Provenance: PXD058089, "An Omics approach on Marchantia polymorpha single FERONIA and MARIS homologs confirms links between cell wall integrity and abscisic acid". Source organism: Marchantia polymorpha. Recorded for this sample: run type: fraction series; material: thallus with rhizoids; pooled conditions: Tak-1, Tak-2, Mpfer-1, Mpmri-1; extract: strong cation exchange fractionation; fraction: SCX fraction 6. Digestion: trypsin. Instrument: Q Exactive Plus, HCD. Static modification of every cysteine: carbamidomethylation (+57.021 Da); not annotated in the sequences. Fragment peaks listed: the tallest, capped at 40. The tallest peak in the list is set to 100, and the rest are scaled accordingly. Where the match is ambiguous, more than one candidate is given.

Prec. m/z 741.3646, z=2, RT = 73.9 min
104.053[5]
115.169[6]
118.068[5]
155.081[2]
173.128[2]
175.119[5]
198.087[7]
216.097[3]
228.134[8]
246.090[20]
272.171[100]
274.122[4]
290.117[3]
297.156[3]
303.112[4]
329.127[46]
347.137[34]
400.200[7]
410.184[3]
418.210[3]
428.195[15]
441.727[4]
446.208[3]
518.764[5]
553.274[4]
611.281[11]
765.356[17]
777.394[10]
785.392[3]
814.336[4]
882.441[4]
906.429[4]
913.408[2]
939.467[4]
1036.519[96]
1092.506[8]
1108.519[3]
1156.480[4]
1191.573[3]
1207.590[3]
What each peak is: {"175.119": "y1", "272.171": "y2", "785.392": "y7", "882.441": "y8", "441.727": "y8(2+)", "939.467": "y9", "1036.519": "y10", "518.764": "y10(2+)", "246.090": "b2", "347.137": "b3", "446.208": "b4", "329.127": "b3-H2O", "428.195": "b4-H2O", "418.210": "a4", "155.081": "internal-PG", "198.087": "internal-NT-H2O", "216.097": "internal-NT", "553.274": "internal-PGPPGF", "611.281": "internal-PPGFPD", "104.053": "imm(M)"}
Proposed peptides: {"MNTVPGPPGFPDPR": "99%"}
Formula: C66H100N18O19S; Monoisotopic mass: 1480.7133 Da; Precursor mass error: +0.9 ppm; Share of listed intensity explained: 79%; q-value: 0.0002; Precursor neutral mass: 1480.715 Da